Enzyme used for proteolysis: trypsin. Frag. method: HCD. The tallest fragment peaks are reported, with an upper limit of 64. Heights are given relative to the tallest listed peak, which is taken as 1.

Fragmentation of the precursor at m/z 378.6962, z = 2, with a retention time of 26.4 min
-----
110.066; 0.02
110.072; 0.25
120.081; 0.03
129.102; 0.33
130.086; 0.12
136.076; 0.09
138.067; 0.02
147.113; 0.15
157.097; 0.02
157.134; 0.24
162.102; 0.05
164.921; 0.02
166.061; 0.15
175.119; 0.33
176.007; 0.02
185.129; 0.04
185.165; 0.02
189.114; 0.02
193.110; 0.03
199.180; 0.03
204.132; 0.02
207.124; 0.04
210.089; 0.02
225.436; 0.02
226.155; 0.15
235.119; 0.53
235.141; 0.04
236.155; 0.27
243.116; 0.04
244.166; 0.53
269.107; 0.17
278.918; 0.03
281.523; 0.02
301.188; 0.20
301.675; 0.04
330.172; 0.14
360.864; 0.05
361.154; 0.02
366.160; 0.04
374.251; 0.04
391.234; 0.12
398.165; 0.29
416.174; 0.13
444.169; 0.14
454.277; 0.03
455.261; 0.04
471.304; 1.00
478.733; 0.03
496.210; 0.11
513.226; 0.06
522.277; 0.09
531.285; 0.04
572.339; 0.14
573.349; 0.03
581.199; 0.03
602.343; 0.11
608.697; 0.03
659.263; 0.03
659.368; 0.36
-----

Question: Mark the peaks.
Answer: y1 +K (147.113); y2 +P (244.166); y3 +F (391.234); y4 +M (522.277); y5(2+) +H (330.172); b2 +PH (235.119); b3 +M (366.160); b4 +F (513.226); y1-18 (129.102); y1-17 (130.086); y2-18 (226.155); a2 (207.124); internal HMF (416.174); H immonium (110.072); F immonium (120.081)

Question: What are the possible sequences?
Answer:
  PHMFPK (near certain, 98%)

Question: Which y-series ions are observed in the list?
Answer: y1, y2, y3, y4 and y5.

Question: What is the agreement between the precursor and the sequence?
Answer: The error is -1.3 ppm, given a calculated m/z of 378.6967.